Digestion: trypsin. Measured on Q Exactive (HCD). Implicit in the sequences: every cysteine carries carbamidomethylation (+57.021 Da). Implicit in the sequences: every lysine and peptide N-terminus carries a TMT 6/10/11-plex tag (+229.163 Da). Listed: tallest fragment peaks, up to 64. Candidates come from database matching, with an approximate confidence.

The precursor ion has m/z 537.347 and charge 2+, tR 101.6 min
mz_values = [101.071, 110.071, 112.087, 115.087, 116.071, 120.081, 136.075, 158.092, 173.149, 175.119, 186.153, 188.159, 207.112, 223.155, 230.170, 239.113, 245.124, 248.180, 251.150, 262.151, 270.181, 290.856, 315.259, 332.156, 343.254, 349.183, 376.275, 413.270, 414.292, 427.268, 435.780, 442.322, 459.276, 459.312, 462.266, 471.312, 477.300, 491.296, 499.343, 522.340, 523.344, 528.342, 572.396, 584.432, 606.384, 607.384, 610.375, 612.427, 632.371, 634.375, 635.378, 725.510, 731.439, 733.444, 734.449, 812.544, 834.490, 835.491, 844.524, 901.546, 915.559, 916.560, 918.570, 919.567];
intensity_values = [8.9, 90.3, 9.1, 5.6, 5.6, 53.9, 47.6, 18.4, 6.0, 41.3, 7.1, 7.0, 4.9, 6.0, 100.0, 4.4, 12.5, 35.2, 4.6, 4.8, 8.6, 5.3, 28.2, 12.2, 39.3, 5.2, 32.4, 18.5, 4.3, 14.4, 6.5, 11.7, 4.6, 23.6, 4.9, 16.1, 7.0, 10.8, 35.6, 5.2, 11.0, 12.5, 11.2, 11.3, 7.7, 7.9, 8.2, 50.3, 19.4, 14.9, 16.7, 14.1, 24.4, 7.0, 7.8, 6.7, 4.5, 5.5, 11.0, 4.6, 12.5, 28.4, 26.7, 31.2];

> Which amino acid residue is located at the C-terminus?
The residue is arginine (R).

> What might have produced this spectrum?
LVGIISSR
Probability: 0.99
Competing matches: -

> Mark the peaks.
112.09 (immonium R-NH3) | 158.09 (y1-NH3) | 175.12 (y1) | 230.17 (intact tag) | 245.12 (y2-NH3) | 262.15 (y2) | 270.18 (internal-VGI) | 315.26 (a1) | 332.16 (y3-NH3) | 343.25 (b1) | 349.18 (y3) | 442.32 (b2) | 462.27 (y4) | 499.34 (b3) | 528.34 (precursor-H2O²⁺) | 584.43 (a4) | 612.43 (b4) | 632.37 (y6) | 725.51 (b5) | 731.44 (y7) | 812.54 (b6)

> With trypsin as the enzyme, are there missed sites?
No, none.

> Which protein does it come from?
Inosine-5'-monophosphate dehydrogenase 2 (Impdh2, P24547), residues 154 to 161.

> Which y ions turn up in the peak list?
y1, y2, y3, y4, y6 and y7.